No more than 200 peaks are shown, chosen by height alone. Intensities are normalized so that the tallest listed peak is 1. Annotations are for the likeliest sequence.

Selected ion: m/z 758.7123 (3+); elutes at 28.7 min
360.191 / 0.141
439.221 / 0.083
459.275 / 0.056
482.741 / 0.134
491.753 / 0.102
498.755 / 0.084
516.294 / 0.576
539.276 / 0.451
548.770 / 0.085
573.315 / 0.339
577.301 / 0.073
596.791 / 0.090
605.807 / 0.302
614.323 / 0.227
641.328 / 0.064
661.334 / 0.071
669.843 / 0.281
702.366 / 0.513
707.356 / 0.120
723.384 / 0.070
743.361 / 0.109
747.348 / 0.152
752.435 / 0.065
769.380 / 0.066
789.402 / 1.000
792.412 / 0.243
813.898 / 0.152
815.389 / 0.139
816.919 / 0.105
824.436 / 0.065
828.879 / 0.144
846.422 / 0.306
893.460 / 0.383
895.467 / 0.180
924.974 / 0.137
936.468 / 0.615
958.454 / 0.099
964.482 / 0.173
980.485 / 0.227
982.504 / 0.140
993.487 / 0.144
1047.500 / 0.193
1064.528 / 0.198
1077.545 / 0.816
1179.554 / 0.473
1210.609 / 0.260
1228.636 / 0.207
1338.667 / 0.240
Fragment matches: 459.28 is y4, 516.29 is y5, 702.37 is y6, 789.40 is y7, 936.47 is y8, 1064.53 is y9, 1179.55 is y10, 723.38 is b6, 824.44 is b7, 895.47 is b8, 982.50 is b9, 491.75 is b9++, 1210.61 is b11, 605.81 is b11++, 1338.67 is b12, 669.84 is b12++, 743.36 is b13++, 993.49 is b18++, 1047.50 is y9-NH3, 577.30 is b5-NH3, 964.48 is b9-H2O, 482.74 is b9-H2O++, 596.79 is b11-H2O++, 661.33 is b12-NH3++
Call: LTGK(+57.02)HETASIDQFSWGVANR (confidence 0.25) or (+57.02)-LTGKHETASIDQFSWGVANR (confidence 0.25) or LTGKH(+57.02)ETASIDQFSWGVANR (confidence 0.15) or LTGKHE(+57.02)TASIDQFSWGVANR (confidence 0.10) or something else (confidence 0.25)
Too few site-determining ions to place the modification firmly.
Precursor neutral mass: 2273.115 Da

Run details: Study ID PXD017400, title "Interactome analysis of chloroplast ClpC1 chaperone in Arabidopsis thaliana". The sample under study is from Arabidopsis thaliana. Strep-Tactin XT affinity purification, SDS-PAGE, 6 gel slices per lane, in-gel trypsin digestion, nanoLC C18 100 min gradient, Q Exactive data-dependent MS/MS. Conditions of this sample: material: rosette leaf, StrepTactin affinity eluate. The proteins had been digested by trypsin. The measurements were made on Q Exactive.